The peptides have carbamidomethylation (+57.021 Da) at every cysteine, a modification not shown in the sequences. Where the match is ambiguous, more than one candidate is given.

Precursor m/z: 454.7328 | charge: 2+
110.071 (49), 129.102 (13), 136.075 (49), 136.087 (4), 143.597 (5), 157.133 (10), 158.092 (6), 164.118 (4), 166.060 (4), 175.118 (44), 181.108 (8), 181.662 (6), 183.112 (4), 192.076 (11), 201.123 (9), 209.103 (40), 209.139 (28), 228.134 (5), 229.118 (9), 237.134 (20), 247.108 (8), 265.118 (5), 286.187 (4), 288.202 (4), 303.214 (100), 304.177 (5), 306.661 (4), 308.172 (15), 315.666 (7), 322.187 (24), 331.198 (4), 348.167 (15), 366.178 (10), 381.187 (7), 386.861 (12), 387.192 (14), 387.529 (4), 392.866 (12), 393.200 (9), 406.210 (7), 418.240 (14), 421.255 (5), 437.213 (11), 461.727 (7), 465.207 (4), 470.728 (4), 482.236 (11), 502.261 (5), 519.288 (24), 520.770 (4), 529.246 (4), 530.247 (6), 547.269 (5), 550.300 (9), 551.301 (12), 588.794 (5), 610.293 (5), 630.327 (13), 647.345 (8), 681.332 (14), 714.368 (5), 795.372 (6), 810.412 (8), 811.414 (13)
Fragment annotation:
175.118  y1+
482.236  y4+
610.293  y5+
681.332  y6+
795.372  y7+
228.134  b2+
158.092  y1-NH3+
465.207  y4-NH3+
136.075  Imm-Y
Ranked matches:
  LNAQGYSR (prob. 0.99)
Molecular formula: C38H61N13O13
Calculated monoisotopic mass: 907.4512 Da
Matched intensity: 18%
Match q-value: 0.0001
Protein: UvrABC system protein A (uvrA, P9WQK7)
Protein positions: 170-177
Taxon: Mycobacterium tuberculosis
Observed mass: 907.451 Da
Residues the ladder does not order: G5-S7

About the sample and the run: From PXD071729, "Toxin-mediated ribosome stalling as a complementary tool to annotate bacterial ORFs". The sample was taken from Mycobacterium tuberculosis H37Rv. Cleaved with trypsin. Mass spectrometer used: Orbitrap Eclipse.